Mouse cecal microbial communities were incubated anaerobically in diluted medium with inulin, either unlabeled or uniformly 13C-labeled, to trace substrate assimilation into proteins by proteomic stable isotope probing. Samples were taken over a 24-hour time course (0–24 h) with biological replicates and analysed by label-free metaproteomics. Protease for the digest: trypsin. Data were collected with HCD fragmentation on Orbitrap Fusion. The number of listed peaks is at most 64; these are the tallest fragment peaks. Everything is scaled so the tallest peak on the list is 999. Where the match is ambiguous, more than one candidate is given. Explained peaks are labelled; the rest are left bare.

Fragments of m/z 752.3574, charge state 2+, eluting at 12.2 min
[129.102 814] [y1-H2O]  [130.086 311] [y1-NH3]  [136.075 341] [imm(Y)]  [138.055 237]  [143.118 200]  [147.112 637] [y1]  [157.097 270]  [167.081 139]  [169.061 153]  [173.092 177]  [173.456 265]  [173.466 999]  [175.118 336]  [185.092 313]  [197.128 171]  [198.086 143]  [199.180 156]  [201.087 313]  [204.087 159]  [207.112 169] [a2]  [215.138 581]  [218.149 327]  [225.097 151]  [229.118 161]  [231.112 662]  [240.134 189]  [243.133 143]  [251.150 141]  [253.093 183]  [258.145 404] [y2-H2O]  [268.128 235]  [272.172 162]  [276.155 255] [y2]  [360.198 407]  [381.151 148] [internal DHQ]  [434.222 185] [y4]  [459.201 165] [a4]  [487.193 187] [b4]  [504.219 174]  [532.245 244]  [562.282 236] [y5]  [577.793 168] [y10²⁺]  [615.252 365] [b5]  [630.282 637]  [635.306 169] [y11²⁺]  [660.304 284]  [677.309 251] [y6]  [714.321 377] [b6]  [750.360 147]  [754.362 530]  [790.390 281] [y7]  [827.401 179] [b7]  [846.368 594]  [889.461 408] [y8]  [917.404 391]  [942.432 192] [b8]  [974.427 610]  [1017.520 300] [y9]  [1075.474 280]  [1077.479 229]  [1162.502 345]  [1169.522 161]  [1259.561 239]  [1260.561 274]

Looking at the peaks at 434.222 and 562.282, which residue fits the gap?
The peaks are 128.060 apart, matching glutamine (Q) with residue mass 128.059.

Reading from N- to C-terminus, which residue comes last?
K, that is, lysine.

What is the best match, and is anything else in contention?
AYDHQVIDQSAEK
Conf.: confident